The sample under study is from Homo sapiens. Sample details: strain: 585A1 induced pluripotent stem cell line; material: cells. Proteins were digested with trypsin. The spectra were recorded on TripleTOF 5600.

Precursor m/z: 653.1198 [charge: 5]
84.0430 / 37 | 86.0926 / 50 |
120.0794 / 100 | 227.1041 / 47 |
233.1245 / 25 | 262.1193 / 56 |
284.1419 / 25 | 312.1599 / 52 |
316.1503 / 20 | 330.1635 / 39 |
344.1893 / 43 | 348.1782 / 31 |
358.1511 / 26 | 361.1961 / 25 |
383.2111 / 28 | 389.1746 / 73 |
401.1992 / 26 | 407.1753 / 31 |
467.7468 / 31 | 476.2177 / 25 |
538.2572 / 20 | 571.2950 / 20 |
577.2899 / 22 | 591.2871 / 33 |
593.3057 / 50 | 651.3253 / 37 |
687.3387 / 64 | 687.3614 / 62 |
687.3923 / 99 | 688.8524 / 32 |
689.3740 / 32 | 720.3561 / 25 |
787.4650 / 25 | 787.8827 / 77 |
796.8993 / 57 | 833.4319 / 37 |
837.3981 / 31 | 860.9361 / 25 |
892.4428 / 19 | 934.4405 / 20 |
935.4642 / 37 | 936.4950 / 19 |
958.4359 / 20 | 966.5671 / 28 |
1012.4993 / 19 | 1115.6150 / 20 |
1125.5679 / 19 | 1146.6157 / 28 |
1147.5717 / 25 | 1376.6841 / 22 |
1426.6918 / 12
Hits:
- FNVLHWHIVDDQSFPYQSITFPELSNK, probability 60%
Precursor neutral mass: 3260.563 Da
Ion assignments: 687.3614 is y6; 344.1893 is y6²⁺; 262.1193 is b2; 467.7468 is b7²⁺; 312.1599 is b7³⁺; 1146.6157 is b9; 1376.6841 is b11; 688.8524 is b11²⁺; 934.4405 is b23³⁺; 787.8827 is b13-NH3²⁺; 476.2177 is internal-PYQS; 120.0794 is immonium F